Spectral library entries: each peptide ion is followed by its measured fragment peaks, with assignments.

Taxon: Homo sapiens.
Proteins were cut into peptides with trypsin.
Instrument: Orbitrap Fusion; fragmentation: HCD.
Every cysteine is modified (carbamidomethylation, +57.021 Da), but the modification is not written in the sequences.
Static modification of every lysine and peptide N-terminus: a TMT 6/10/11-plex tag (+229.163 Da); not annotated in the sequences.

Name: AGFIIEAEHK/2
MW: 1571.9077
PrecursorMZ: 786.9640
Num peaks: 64
110.07 27 imm(H)
173.45 43
173.46 44
175.12 88
230.17 242 whole tag
248.18 67
273.21 39 a1
301.21 58 b1
345.20 58
358.23 38 b2
376.28 194 y1
477.30 41 a3
505.30 103 b3
513.34 114 y2
565.34 29
590.39 25 a4
600.37 36 b4-H2O
614.88 639
618.38 128 b4
642.38 38 y3
650.38 46
652.42 33
683.38 25
698.38 24
700.42 26
708.40 36
713.41 83 y4
719.40 26
731.47 63 b5
743.44 27
745.43 29
745.92 31
753.93 108
754.43 999
756.96 38
757.46 38
765.96 26
769.42 41
777.97 73
778.46 314
842.46 61 y5
856.44 26
860.51 93 b6
931.54 72 b7
955.54 118 y6
973.58 126
1060.59 132 b8
1068.63 44 y7
1111.51 32
1197.64 46 b9
1215.68 35
1272.72 66 y9
1343.76 44
1349.73 63
1350.73 71
1353.74 43
1397.78 25
1398.80 37
1400.77 28
1413.73 29
1414.79 89
1415.79 160
1416.79 167
1418.80 159
Assignment confidence: almost certain, 99%

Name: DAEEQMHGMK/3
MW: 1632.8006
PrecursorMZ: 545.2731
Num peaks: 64
101.07 43 imm(Q)
102.05 39 imm(E)
104.05 88 imm(M)
110.07 556 imm(H)
136.08 69
173.46 46
175.12 33
195.09 43 int HG
230.17 160 whole tag
248.18 161
269.11 29 int MH
337.66 46
345.20 46 b1
351.20 362 y4^2
366.16 29
376.28 216 y1
394.15 41
399.20 25
416.23 52 b2
416.72 32 y5^2
419.77 41
471.75 27
476.81 35
505.32 73
507.32 209 y2
521.75 69
523.85 72
529.33 58
535.74 100 b7^2
536.84 39
539.27 64 precursor-H2O^3
539.60 92 precursor-NH3^3
549.65 60
563.33 45
564.26 140
564.34 999 y3
564.75 53
595.34 110
624.37 38
632.88 45
633.38 63
634.36 49
644.39 26
645.31 25 y9^2
646.33 55 a4
674.32 342 b4
674.68 31
691.35 84
700.39 31
701.40 338 y4
730.84 25
738.34 34
738.84 102
739.85 113
768.92 25
774.38 97 a5
797.43 37
798.43 38
801.38 30
802.38 671 b5
832.44 63 y5
905.42 87 a6
916.39 26 b6-NH3
933.42 467 b6
Assignment confidence: almost certain, 99%

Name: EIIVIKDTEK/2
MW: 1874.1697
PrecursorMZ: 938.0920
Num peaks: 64
104.23 455
104.24 239
104.29 408
104.29 220
155.13 93
156.12 81
169.10 77
173.15 68
173.45 66
173.46 166
230.17 783 whole tag
248.18 69
272.17 60
331.22 155 a1
359.21 627 b1
376.28 499 y1
444.30 156 a2
471.32 77
472.30 697 b2
505.32 107 y2
539.83 73 y5^2
542.35 95
557.39 83 a3
577.90 55 b6^2
585.38 816 b3
596.37 112 y6^2
606.37 999 y3
635.41 341 b7^2
643.40 57
645.91 181 y7^2
684.45 836 b4
702.45 135 y8^2
721.39 336 y4
750.46 146 b9^2
758.99 302 y9^2
759.97 55
797.53 443 b5
852.53 63
859.03 85
859.53 234
915.09 66
915.60 61
916.08 164
928.60 57
929.09 418 precursor-H2O^2
996.54 87
1077.64 65
1078.65 628 y5
1154.79 223 b6
1191.73 595 y6
1268.82 68
1269.82 756 b7
1290.80 590 y7
1403.89 428 y8
1499.91 240 b9
1516.97 285 y9
1517.95 218
1518.93 81
1646.02 258
1700.03 60
1701.03 103
1702.06 78
1717.05 405
1718.05 946
Assignment confidence: almost certain, 99%

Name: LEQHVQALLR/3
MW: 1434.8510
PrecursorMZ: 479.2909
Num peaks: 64
101.07 34 imm(Q)
102.05 64 imm(E)
104.05 69
110.07 999 imm(H)
147.08 41
158.09 35 y1-NH3
173.46 91
175.12 240 y1
228.13 37 int VQ
230.17 179 whole tag
248.18 82
258.11 40 int EQ
271.18 69 y2-NH3
288.20 94 y2
299.17 34 int VQA
313.19 39 int QAL
313.71 94
315.26 47 a1
343.25 143 b1
346.70 73
355.21 305
360.70 50 b4-NH3^2
369.21 380 b4^2
376.28 330
384.26 32 y3-NH3
401.29 59 y3
404.75 61
418.74 64 b5^2
442.32 49
444.30 49 a2
472.30 463 b2
472.33 199 y4
472.97 50
473.78 36
474.77 77
482.77 103 b6^2
489.32 126
489.36 299
490.32 166
510.29 46
518.29 103 b7^2
540.80 33
571.36 54
572.36 168 a3
582.37 79
583.36 157 y5-NH3
585.38 224
588.31 63
599.35 45
600.36 729 b3
600.38 555 y5
619.36 82
626.42 74
682.43 36 y6-NH3
686.39 321
699.45 543 y6
701.39 49
709.42 108 a4
711.43 41
737.41 211 b4
783.48 65
811.48 234
817.43 52
836.51 81 y7
Assignment confidence: almost certain, 99%

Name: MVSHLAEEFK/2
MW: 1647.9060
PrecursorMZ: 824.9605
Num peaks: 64
110.07 123 imm(H)
155.13 49
156.12 45
173.15 75
173.46 421
225.10 45 int SH
230.17 851 whole tag
248.18 66
251.15 53 int HL
313.71 39
333.22 244 a1
361.21 808 b1
376.28 527 y1
432.28 160 a2
460.28 593 b2
489.36 120
499.27 48 b7^2
519.32 47 a3
523.34 411 y2
529.30 60 b3-H2O
547.31 472 b3
626.42 110
644.86 59 y9^2
652.39 335 y3
656.38 252 a4
666.36 101 b4-H2O
684.37 747 b4
745.90 44
746.40 86
747.90 69
763.42 50 y4-H2O
769.46 133 a5
778.43 71
781.43 356 y4
797.45 561 b5
809.80 46
810.14 58
815.96 245 precursor-H2O^2
818.80 52
819.13 49
851.46 48
852.47 990 y5
868.49 288 b6
877.50 65
965.55 680 y6
969.54 59 a7
997.54 357 b7
1102.61 394 y7
1126.58 336 b8
1158.63 72
1171.64 41 y8-H2O
1189.64 689 y8
1245.65 62 a9
1273.64 167 b9
1288.71 314 y9
1291.66 100
1419.75 228
1473.77 54
1474.78 69
1476.78 108
1490.79 297
1491.79 828
1493.80 769
1494.80 999
Assignment confidence: almost certain, 99%